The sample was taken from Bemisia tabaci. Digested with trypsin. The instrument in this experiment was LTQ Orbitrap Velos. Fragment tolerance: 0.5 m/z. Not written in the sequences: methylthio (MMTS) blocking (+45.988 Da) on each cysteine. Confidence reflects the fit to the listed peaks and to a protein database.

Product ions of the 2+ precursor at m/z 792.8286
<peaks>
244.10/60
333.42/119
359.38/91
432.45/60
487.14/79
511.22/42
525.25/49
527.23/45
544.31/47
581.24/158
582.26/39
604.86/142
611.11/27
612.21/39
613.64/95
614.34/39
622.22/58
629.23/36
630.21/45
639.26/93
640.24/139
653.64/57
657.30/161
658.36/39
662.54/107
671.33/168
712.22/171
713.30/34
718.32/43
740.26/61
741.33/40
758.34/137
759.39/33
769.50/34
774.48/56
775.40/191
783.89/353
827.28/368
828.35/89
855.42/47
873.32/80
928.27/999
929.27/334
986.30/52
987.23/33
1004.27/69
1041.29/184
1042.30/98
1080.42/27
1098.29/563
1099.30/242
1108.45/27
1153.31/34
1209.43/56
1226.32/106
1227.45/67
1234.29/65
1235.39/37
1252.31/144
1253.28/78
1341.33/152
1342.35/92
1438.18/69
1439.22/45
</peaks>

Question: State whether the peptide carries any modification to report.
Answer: No.

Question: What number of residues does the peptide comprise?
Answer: 14 residues in total.

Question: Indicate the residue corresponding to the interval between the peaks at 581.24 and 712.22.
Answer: Difference 130.98, in line with methionine (M) (residue mass 131.04).

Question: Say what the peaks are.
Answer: 244.10 [b2]; 487.14 [b4]; 527.23 [b5-NH3]; 544.31 [b5]; 581.24 [y5]; 582.26 [y5 iso1]; 604.86 [y11-H2O²⁺]; 613.64 [y11²⁺]; 629.23 [a6]; 639.26 [b6-H2O]; 640.24 [b6-NH3]; 657.30 [b6]; 658.36 [b6 iso1]; 671.33 [y12²⁺]; 712.22 [y6]; 713.30 [y6 iso1]; 740.26 [b7-H2O]; 758.34 [b7]; 759.39 [b7 iso1]; 783.89 [prec-H2O²⁺]; 827.28 [y7]; 828.35 [y7 iso1]; 855.42 [b8-H2O]; 873.32 [b8]; 928.27 [y8]; 929.27 [y8 iso1]; 986.30 [b9-H2O]; 1004.27 [b9]; 1041.29 [y9]; 1042.30 [y9 iso1]; 1080.42 [y10-H2O]; 1098.29 [y10]; 1099.30 [y10 iso1]; 1153.31 [b10]; 1209.43 [y11-NH3]; 1226.32 [y11]; 1227.45 [y11 iso1]; 1234.29 [b11-H2O]; 1252.31 [b11]; 1253.28 [b11 iso1]; 1341.33 [y12]; 1342.35 [y12 iso1]

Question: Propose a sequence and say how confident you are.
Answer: GWDQGLTDMCVGEK
Estimated probability: 99%

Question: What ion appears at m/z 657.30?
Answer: The m/z 657.30 peak is b6, meaning the first 6 residues (GWDQGL), charge 1+.

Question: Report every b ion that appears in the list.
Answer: b2, b4, b5, b6, b7, b8, b9, b10 and b11.

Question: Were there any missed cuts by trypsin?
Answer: Zero.